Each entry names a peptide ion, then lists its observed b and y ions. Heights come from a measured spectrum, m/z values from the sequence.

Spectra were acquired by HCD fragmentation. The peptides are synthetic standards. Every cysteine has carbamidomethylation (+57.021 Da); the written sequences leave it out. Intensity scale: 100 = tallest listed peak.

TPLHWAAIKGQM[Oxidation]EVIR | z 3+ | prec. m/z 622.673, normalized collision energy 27
175.119; 13 y1
199.108; 10 b2
312.192; 7 b3
424.718; 3 y7^2
449.251; 23 b4
488.766; 20 y8^2
545.308; 3 y9^2
580.826; 7 y10^2
616.345; 50 y11^2
635.330; 3 b5
663.349; 10 y5
706.367; 7 b6
709.385; 100 y12^2
740.374; 7 b13^2
777.404; 17 b7
777.914; 60 y13^2
789.909; 3 b14^2
834.456; 37 y14^2
848.429; 37 y7
890.488; 20 b8
976.524; 13 y8

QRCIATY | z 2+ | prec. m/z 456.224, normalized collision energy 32
182.081; 100 y1
283.129; 30 y2
285.167; 7 b2
365.687; 5 b6^2
445.198; 13 b3
558.282; 19 b4
629.319; 40 b5
730.366; 19 b6

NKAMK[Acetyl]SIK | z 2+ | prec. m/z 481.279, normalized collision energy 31
147.113; 23 y1
243.145; 8 b2
314.182; 8 b3
347.229; 7 y3
424.257; 22 y7^2
445.223; 6 b4
648.375; 49 y5
719.412; 100 y6
815.444; 8 b7

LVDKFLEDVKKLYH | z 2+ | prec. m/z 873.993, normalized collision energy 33
156.077; 100 y1
213.160; 15 b2
319.140; 42 y2
328.187; 13 b3
432.224; 17 y3
456.282; 18 b4
560.319; 20 y4
603.350; 31 b5
688.414; 14 y5
710.403; 9 y11^2
714.927; 9 b12^2
716.434; 10 b6
767.917; 13 y12^2
787.482; 10 y6
817.451; 19 y13^2
960.504; 10 b8
1031.552; 31 y8
1144.636; 25 y9
1291.704; 19 y10
1428.846; 13 b12
1591.909; 12 b13

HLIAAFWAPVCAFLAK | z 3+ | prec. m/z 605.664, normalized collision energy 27
147.113; 2 y1
218.150; 2 y2
251.150; 3 b2
331.234; 2 y3
364.234; 2 b3
420.232; 17 b7^2
435.271; 3 b4
453.249; 76 y8^2
455.750; 4 b8^2
478.302; 3 y4
488.768; 15 y9^2
506.309; 14 b5
549.340; 3 y5
653.377; 62 b6
709.370; 17 y6
726.379; 2 y13^2
808.439; 9 y7
839.456; 22 b7
905.491; 100 y8
910.493; 25 b8
976.528; 14 y9
1162.608; 1 y10

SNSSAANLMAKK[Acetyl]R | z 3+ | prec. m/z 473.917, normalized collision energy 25
175.119; 2 y1
202.082; 25 b2
289.114; 4 b3
345.224; 2 y2
394.744; 2 y6^2
451.766; 7 y7^2
473.319; 2 y3
487.284; 26 y8^2
522.803; 56 y9^2
544.357; 8 y4
566.319; 40 y10^2
609.835; 100 y11^2
666.856; 4 y12^2
675.397; 8 y5
788.481; 2 y6
902.524; 3 y7

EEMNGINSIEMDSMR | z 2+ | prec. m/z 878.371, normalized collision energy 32
175.119; 11 y1
259.092; 27 b2
306.159; 4 y2
390.133; 4 b3
393.191; 33 y3
508.218; 13 y4
561.197; 4 b5
639.259; 22 y5
768.302; 43 y6
881.386; 21 y7
968.418; 38 y8
1082.460; 100 y9
1195.545; 15 y10
1252.566; 35 y11
1366.609; 23 y12
1497.649; 7 y13